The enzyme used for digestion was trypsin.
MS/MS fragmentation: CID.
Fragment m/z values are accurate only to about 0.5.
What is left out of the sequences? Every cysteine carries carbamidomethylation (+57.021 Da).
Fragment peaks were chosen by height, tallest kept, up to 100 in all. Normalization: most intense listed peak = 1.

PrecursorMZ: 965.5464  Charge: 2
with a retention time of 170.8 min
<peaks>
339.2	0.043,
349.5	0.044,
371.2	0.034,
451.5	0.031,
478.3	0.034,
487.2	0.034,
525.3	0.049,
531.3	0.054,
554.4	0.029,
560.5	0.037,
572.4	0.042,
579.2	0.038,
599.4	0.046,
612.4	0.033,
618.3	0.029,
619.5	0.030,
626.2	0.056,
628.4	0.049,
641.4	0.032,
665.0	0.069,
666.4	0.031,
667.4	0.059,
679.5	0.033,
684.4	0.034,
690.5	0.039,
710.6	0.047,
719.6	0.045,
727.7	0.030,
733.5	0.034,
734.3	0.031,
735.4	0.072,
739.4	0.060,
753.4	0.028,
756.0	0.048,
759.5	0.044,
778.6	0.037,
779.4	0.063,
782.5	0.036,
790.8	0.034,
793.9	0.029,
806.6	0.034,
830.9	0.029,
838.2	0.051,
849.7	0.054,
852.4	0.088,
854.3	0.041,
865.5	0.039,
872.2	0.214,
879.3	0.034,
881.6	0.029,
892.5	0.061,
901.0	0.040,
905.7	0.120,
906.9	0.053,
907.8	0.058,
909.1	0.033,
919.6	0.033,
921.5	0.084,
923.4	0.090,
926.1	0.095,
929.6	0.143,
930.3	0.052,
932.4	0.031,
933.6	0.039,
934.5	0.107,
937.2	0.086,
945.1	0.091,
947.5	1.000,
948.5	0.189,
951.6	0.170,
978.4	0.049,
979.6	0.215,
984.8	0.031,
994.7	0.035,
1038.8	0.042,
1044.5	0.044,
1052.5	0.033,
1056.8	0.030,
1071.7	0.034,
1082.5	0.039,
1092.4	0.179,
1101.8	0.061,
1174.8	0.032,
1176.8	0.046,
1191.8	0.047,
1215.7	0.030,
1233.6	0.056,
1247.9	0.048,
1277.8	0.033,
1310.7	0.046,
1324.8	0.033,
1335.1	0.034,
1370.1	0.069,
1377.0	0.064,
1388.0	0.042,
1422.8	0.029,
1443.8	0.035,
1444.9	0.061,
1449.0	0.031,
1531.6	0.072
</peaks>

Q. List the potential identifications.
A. DIVLIGAGVLSTTFGSMLK(+8.01)
Conf.: very high

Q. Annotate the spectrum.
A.
690.5,y6
892.5,y8
979.6,y9
1092.4,y10
1191.8,y11
554.4,b5
739.4,b8
951.6,b10
1444.9,b15
525.3,y5-H2O
933.6,b10-H2O

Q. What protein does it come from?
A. Probable malate:quinone oxidoreductase 2 (mqo2, P65424), residues 8 to 26.

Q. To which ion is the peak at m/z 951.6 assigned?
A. m/z 951.6 is labelled b10, which refers to the first 10 residues (DIVLIGAGVL), charge 1+.

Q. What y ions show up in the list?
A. y6, y8, y9, y10 and y11.